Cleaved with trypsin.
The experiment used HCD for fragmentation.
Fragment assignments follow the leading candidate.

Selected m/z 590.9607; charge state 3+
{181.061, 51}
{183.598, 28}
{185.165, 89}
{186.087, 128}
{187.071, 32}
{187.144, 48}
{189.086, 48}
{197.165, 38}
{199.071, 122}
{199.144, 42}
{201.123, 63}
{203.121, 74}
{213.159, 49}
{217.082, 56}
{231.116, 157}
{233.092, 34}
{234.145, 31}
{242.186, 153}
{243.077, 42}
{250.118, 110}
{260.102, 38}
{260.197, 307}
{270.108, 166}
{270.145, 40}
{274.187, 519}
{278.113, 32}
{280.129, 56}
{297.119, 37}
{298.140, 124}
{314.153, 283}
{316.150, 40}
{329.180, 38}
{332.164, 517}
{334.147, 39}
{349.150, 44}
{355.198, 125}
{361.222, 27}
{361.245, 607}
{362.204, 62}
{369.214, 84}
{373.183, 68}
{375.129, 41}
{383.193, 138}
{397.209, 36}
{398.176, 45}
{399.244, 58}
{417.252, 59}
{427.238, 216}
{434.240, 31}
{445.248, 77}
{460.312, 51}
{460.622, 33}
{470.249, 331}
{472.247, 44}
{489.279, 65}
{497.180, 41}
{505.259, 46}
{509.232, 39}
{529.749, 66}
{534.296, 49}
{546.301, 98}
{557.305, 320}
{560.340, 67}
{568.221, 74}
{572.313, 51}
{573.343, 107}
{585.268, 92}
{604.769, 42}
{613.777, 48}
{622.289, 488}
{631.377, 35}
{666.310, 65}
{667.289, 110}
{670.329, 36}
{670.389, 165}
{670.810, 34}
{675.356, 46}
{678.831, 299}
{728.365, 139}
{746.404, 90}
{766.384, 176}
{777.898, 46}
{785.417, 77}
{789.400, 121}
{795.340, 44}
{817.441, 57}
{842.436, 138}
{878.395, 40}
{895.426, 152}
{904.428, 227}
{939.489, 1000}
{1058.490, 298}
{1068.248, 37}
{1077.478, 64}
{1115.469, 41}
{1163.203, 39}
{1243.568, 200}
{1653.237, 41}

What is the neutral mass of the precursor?
A neutral mass of 1769.860 Da follows from (m/z − 1.00728) × 3.

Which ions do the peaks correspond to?
y10^2 (622.289), y11^2 (678.831), y8 (1058.490), y10 (1243.568), y6 (766.384), y7 (895.426), y12^2 (728.365), b3-H2O (298.140), b2-H2O (199.071), y4 (546.301), y9-NH3^2 (585.268), y8^2 (529.749), b2 (217.082), a2 (189.086), y10-NH3^2 (613.777), y13^2 (777.898), int(GQY) (349.150), y7-NH3 (878.395), b3 (316.150), b4-H2O (397.209)

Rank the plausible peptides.
ESVVIGQYEGYRNEK
How sure: 99%

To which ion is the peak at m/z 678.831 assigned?
That peak, m/z 678.831, is y11^2: the last 11 residues (IGQYEGYRNEK), charge 2+.